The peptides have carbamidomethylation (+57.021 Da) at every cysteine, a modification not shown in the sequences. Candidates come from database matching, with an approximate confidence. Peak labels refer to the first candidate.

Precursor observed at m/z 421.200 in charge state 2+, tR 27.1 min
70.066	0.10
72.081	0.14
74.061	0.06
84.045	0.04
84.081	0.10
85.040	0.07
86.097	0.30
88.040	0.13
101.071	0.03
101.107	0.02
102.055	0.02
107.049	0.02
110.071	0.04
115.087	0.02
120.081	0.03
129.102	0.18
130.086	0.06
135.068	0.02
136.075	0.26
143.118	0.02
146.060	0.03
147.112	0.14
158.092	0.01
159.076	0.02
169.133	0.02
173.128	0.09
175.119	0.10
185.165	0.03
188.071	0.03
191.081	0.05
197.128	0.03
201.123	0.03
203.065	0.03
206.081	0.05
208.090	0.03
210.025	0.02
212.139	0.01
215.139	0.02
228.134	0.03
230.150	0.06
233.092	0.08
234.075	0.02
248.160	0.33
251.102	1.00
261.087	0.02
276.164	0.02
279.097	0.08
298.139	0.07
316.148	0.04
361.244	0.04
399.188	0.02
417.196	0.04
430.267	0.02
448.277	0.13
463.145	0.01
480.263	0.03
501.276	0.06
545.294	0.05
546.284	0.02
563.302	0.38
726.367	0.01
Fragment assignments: 147.112 (y_1+ +K); 248.160 (y_2+ +T); 361.244 (y_3+ +I); 448.277 (y_4+ +S); 563.302 (y_5+ +D); 726.367 (y_6+ +Y); 279.097 (b_2+ +DY); 129.102 (y_1-H2O+); 130.086 (y_1-NH3+); 230.150 (y_2-H2O+); 430.267 (y_4-H2O+); 545.294 (y_5-H2O+); 261.087 (b_2-H2O+); 463.145 (b_4-H2O+); 88.040 (a_1+); 251.102 (a_2+); 173.128 (int. SI-CO); 197.128 (int. IT-H2O); 201.123 (int. SI); 203.065 (int. DS); 215.139 (int. IT); 298.139 (int. DSI-H2O); 316.148 (int. DSI); 417.196 (int. DSIT); 74.061 (immonium T); 84.081 (immonium K-NH3); 86.097 (immonium L/I); 101.107 (immonium K); 136.075 (immonium Y)
Candidate: DYDSITK [very strong, 99%]
Modifications: none
Molecular formula: C36H56N8O15
Share of listed intensity explained: 75%
Bonds covered: 6 of 6
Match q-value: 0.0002
Measured neutral mass: 840.385 Da

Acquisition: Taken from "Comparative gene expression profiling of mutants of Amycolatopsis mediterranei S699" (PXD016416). Organism: Amycolatopsis mediterranei S699. Recorded for this sample: material: cells. The proteins were cleaved with trypsin. The experiment used Q Exactive as its mass spectrometer.